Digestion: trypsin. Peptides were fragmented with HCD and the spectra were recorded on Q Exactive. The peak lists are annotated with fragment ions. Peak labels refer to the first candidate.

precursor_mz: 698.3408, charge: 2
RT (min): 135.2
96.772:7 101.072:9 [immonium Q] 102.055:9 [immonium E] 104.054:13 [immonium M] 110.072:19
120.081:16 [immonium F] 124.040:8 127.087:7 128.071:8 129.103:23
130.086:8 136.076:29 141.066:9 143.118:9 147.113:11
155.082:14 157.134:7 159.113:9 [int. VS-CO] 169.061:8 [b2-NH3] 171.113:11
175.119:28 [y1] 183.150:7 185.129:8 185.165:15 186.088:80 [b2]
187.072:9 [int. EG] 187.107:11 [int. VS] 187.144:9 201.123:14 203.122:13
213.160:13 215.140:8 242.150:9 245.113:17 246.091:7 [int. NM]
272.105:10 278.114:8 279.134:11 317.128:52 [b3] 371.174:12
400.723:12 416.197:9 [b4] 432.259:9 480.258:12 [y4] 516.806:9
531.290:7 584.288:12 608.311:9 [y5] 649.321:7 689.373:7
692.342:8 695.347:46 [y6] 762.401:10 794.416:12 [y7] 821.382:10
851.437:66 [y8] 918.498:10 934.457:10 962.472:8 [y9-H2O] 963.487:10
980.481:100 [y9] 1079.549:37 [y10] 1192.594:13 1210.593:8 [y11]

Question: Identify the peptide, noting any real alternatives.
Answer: ANMVEGVSQGFTR
Match probability: 99%

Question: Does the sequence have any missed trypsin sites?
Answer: The peptide contains none.

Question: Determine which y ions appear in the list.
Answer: y1, y4, y5, y6, y7, y8, y9, y10 and y11.